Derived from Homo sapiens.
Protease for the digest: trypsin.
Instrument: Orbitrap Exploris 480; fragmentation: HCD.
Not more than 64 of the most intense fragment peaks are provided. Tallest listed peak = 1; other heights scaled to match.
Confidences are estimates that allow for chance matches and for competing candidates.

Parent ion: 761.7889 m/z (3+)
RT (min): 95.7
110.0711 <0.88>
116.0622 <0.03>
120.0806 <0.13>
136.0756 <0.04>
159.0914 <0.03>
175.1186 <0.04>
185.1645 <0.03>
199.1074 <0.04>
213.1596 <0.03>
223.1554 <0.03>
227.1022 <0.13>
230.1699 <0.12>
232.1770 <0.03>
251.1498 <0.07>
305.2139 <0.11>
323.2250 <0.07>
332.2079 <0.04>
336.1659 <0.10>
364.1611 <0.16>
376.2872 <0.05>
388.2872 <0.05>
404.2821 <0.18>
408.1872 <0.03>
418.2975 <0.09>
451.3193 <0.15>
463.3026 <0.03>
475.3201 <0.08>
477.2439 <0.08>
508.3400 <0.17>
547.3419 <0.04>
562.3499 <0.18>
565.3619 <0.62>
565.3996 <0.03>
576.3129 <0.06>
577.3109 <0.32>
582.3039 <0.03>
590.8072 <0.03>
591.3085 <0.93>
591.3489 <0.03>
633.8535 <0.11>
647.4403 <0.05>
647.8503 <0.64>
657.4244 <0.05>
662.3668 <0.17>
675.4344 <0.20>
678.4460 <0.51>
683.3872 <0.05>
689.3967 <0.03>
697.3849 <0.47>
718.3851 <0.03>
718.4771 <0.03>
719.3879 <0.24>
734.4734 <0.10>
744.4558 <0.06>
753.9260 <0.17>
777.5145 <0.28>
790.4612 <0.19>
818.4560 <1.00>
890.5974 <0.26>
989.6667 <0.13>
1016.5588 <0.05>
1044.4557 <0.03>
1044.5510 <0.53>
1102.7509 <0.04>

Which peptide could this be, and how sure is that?
(tmtpro)-IEDGVPQ(deam)HLVLVLGGK(tmtpro)
How sure: high
Alternative assignments: none in contention

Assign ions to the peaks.
110.0711 = H immonium, 185.1645 = int LV-CO, 199.1074 = int PQ(deam)-CO, 213.1596 = int LV, 223.1554 = int HL-CO, 227.1022 = int PQ(deam), 251.1498 = int HL, 305.2139 = cleaved tag, 364.1611 = int PQ(deam)H, 418.2975 = b1, 451.3193 = y1, 463.3026 = int HLVL, 477.2439 = int PQ(deam)HL, 508.3400 = y2, 547.3419 = b2, 565.3619 = y3, 576.3129 = int PQ(deam)HLV, 582.3039 = b8-H2O++, 591.3085 = b8++, 647.8503 = b9++, 662.3668 = b3, 678.4460 = y4, 689.3967 = int PQ(deam)HLVL, 697.3849 = b10++, 719.3879 = b4, 753.9260 = b11++, 777.5145 = y5, 790.4612 = a5, 818.4560 = b5, 890.5974 = y6, 989.6667 = y7, 1016.5588 = a7, 1044.5510 = b7, 1102.7509 = y8

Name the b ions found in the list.
b1, b2, b3, b4, b5, b7, b8, b9, b10 and b11.

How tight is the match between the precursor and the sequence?
With a calculated m/z of 761.7904, the error comes to -2.0 ppm.

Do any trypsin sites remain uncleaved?
No, none.

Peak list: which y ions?
y1, y2, y3, y4, y5, y6, y7 and y8.